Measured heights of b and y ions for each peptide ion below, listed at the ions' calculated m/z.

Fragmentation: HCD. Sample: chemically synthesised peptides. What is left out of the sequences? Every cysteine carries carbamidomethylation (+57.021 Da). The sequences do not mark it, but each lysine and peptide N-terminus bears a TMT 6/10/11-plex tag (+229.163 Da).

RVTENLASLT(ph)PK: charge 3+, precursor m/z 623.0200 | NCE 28
237.168  7 "y2^2"
358.219  3 "b4^2"
376.276  7 "y1"
384.217  2 "y4^2"
415.240  5 "b5^2"
427.733  3 "y5^2"
471.782  13 "b6^2"
473.328  100 "y2"
507.301  33 "b7^2"
550.817  28 "b8^2"
607.359  18 "b9^2"
654.343  3 "y3"
697.866  2 "b10^2"
767.427  1 "y4"
829.473  2 "b5"
854.459  3 "y5"
925.496  1 "y6"
942.557  2 "b6"
1013.594  5 "b7"
1100.626  3 "b8"
1213.710  1 "b9"

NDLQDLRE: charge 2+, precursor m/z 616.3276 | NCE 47
148.060  3 "y1"
304.162  7 "y2"
344.213  19 "b1"
387.211  2 "y6^2"
417.246  69 "y3"
459.240  100 "b2"
532.273  2 "y4"
572.324  27 "b3"
660.331  2 "y5"
700.383  13 "b4"
773.415  13 "y6"
815.410  41 "b5"
888.442  2 "y7"

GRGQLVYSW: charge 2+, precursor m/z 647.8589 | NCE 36
205.097  67 "y1"
292.129  71 "y2"
314.690  18 "b4^2"
371.232  59 "b5^2"
420.766  100 "b6^2"
443.293  10 "b2"
455.193  4 "y3"
500.314  11 "b3"
502.298  70 "b7^2"
545.814  43 "b8^2"
628.373  13 "b4"
741.457  48 "b5"
840.525  72 "b6"
1003.589  31 "b7"
1090.621  11 "b8"

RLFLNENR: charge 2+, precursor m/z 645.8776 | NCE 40
175.119  100 "y1"
289.162  54 "y2"
380.258  3 "b4^2"
386.271  25 "b1"
418.204  4 "y3"
437.279  10 "b5^2"
499.355  4 "b2"
501.800  4 "b6^2"
532.247  7 "y4"
645.331  7 "y5"
646.424  6 "b3"